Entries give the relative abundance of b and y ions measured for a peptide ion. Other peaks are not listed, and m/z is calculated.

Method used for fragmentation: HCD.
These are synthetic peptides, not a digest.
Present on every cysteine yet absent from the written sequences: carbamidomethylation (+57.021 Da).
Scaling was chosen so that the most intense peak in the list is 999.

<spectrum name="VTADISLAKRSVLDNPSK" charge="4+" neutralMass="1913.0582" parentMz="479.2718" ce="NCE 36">
<masses>707.904 821.960 331.198 201.123 445.241 764.446 607.846 664.388 147.113 572.328 234.145 857.478 673.352 560.267 884.484 472.272 387.187 509.967 548.309 571.988 700.388 859.452 272.160 443.261 508.280 1214.685 772.420 1015.553 1143.648</masses>
<heights>999 649 619 609 420 340 280 250 190 150 140 120 90 80 80 70 60 60 60 60 50 40 30 30 30 30 20 20 10</heights>
<ion>"y13++" "y15++" "y3" "b2" "y4" "y14++" "y11++" "y12++" "y1" "y10++" "y2" "y16++" "y6" "y5" "b17++" "y13+++" "b4" "y14+++" "y15+++" "y16+++" "b7" "y8" "b3" "y12+++" "y9++" "y11" "y7" "y9" "y10"</ion>
</spectrum>

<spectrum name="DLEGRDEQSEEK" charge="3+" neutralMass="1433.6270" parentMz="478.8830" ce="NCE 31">
<masses>603.765 539.244 229.118 276.155 147.113 492.230 620.289 660.307 405.198 510.733 749.331 864.358</masses>
<heights>999 400 120 110 90 60 20 20 10 10 10 10</heights>
<ion>"y10++" "y9++" "b2" "y2" "y1" "y4" "y5" "y11++" "y3" "y8++" "y6" "y7"</ion>
</spectrum>

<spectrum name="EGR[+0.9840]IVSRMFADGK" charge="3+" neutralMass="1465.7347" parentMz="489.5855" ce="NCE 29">
<masses>505.758 456.224 562.300 204.134 344.156 390.198 147.113 319.161 412.708 537.267 669.353 668.307 911.440 640.843 1010.509</masses>
<heights>999 589 480 310 40 40 30 30 30 30 30 20 20 10 10</heights>
<ion>"y9++" "y8++" "y10++" "y2" "b3" "y4" "y1" "y3" "y7++" "y5" "y12++" "y6" "y8" "y11++" "y9"</ion>
</spectrum>

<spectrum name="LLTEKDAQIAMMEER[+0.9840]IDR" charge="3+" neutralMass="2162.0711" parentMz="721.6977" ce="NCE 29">
<masses>899.483 949.441 818.400 1080.481 542.306 1083.604 506.787 689.358 227.175 403.230 175.119 290.146 1151.518 1012.567 450.245 560.315 1214.645 968.959 802.389 771.425 475.224 607.826 1264.602 328.223 540.744 585.361 1025.501 1345.685</masses>
<heights>999 609 519 509 420 400 340 340 320 300 250 250 250 220 190 180 180 170 120 100 90 90 60 50 50 40 20 20</heights>
<ion>"b8" "y7" "y6" "y8" "b10++" "b10" "b9++" "y5" "b2" "y3" "y1" "y2" "y9" "b9" "b8++" "y4" "b11" "y16++" "b14++" "b7" "y7++" "b11++" "y10" "b3" "y8++" "b5" "y17++" "b12"</ion>
</spectrum>

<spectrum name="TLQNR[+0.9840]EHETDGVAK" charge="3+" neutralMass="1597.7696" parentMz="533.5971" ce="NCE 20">
<masses>692.826 215.139 628.797 749.368 343.198 493.233 571.775 147.113 374.240 719.357</masses>
<heights>999 270 200 40 30 30 20 10 10 10</heights>
<ion>"y12++" "b2" "y11++" "y13++" "b3" "y9++" "y10++" "y1" "y4" "y7"</ion>
</spectrum>

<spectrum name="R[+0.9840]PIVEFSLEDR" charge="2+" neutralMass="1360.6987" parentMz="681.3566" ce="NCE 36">
<masses>994.484 895.416 766.373 1107.568 175.119 619.305 290.146 1204.621 602.814 532.273 368.229 419.188</masses>
<heights>999 779 500 370 270 240 170 160 80 60 50 50</heights>
<ion>"y8" "y7" "y6" "y9" "y1" "y5" "y2" "y10" "y10++" "y4" "b3" "y3"</ion>
</spectrum>

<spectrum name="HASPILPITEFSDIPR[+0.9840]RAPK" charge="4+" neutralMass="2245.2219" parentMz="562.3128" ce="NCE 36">
<masses>506.272 619.356 209.103 244.166 296.135 709.375 725.442 315.203 814.444 147.113 393.188 594.330 1040.585 838.526 358.708 419.767 765.917 1187.653 520.796 658.852 310.182 953.553</masses>
<heights>999 599 430 380 370 340 230 210 140 130 120 120 100 90 70 70 70 60 50 50 20 20</heights>
<ion>"b5" "b6" "b2" "y2" "b3" "y12++" "y6" "y3" "y14++" "y1" "b4" "y10++" "y9" "y7" "b7++" "y7++" "y13++" "y10" "y9++" "y11++" "b6++" "y8"</ion>
</spectrum>

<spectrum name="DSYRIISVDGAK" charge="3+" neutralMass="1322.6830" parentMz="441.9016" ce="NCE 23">
<masses>576.299 561.319 635.315 390.198 522.231 604.835 275.171 489.267 203.066 479.788 318.161 689.383 261.619 748.399 147.113 288.653 374.703 418.219 835.431 245.137 345.195 218.150</masses>
<heights>999 849 490 240 180 170 160 150 120 110 90 90 60 60 40 40 40 40 40 30 20 10</heights>
<ion>"y6" "y10++" "b5" "y4" "b4" "y11++" "y3" "y5" "b2" "y9++" "b5++" "y7" "b4++" "b6" "y1" "y6++" "b6++" "b7++" "b7" "y5++" "y7++" "y2"</ion>
</spectrum>

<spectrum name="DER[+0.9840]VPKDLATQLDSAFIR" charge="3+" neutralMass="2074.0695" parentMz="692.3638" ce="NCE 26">
<masses>708.367 787.930 821.452 402.162 501.230 593.341 245.077 837.465 949.510 435.271 525.783 1025.526 506.309 1050.558 627.820 563.791 175.119 475.259 684.362 513.267 675.357 916.007 954.489 1254.632 288.203 411.229 1126.574 841.405 477.748 739.404 1121.595 561.301 741.875 1349.706</masses>
<heights>999 699 699 490 360 350 230 230 210 140 120 120 110 110 100 90 70 70 70 60 60 60 50 50 40 40 40 30 20 20 20 10 10 10</heights>
<ion>"y6" "y14++" "y7" "b3" "b4" "y5" "b2" "y15++" "y8" "y3" "y9++" "b9" "y4" "y9" "b11++" "b10++" "y1" "y8++" "b12++" "b9++" "y12++" "y16++" "b8" "b11" "y2" "y7++" "b10" "b7" "b8++" "y13++" "y10" "y10++" "b13++" "y12"</ion>
</spectrum>

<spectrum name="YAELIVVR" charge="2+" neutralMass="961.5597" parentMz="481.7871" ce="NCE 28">
<masses>728.466 799.504 235.108 486.340 599.424 364.150 373.256 175.119 274.187</masses>
<heights>999 519 500 490 480 300 290 120 50</heights>
<ion>"y6" "y7" "b2" "y4" "y5" "b3" "y3" "y1" "y2"</ion>
</spectrum>

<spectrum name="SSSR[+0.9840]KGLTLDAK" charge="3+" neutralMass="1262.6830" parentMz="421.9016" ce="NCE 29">
<masses>218.150 717.414 547.309 845.509 175.071 333.177 147.113 446.261 423.258 545.317 588.833 274.158 660.393 223.634</masses>
<heights>999 490 460 420 350 320 290 280 230 160 140 60 60 30</heights>
<ion>"y2" "y7" "y5" "y8" "b2" "y3" "y1" "y4" "y8++" "y10++" "y11++" "y5++" "y6" "y4++"</ion>
</spectrum>